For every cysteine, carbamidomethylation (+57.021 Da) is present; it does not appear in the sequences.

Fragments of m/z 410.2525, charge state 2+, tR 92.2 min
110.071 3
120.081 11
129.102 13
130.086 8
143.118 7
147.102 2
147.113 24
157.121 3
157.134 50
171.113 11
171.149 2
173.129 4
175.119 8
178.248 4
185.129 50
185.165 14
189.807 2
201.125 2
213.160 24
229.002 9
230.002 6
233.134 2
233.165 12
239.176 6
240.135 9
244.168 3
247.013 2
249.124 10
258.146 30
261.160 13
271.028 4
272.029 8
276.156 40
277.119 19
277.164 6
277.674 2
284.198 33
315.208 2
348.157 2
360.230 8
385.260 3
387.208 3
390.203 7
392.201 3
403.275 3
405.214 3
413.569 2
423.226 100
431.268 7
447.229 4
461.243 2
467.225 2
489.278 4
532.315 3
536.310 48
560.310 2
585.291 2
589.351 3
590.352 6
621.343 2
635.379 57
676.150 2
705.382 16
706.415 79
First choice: IAVIFEK (0.99)
Modified residues: none | Molecular formula: C40H66N8O10 | Error: +0.3 ppm | Matched intensity: 81% | Cleavages seen: 6 of 6 | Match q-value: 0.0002 | Source protein: tRNA (guanine-N(7)-)-methyltransferase non-catalytic subunit (wdr-4, Q23232) | Location: 257-263 | Precursor neutral mass: 818.490 Da
Explained peaks:
120.081 imm(F)
129.102 y1-H2O
130.086 y1-NH3
143.118 int. AV-CO
147.113 y1
157.134 a2
171.113 int. AV
185.129 b2
185.165 int. VI-CO
213.160 int. VI
233.165 int. IF-CO
249.124 int. FE-CO
258.146 y2-H2O
261.160 int. IF
276.156 y2
277.119 int. FE
284.198 b3
360.230 int. VIF
390.203 int. IFE
405.214 y3-H2O
423.226 y3
431.268 int. AVIF
536.310 y4
635.379 y5
706.415 y6

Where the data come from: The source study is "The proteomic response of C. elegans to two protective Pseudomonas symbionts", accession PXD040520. The sample comes from Caenorhabditis elegans. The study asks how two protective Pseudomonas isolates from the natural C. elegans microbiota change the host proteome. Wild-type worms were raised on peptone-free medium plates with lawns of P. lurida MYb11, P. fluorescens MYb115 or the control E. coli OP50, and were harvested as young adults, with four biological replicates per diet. About 1,500 worms per replicate were lysed with SDS/guanidinium buffer, sonicated with glass beads, reduced, alkylated and digested by SP3. Label-free DDA HCD nanoLC-MS/MS used a 2 h gradient on a 50 cm C18 column with an Orbitrap Fusion Lumos. The enzyme used for digestion was trypsin. Acquisition details: instrument Orbitrap Fusion Lumos, fragmentation HCD.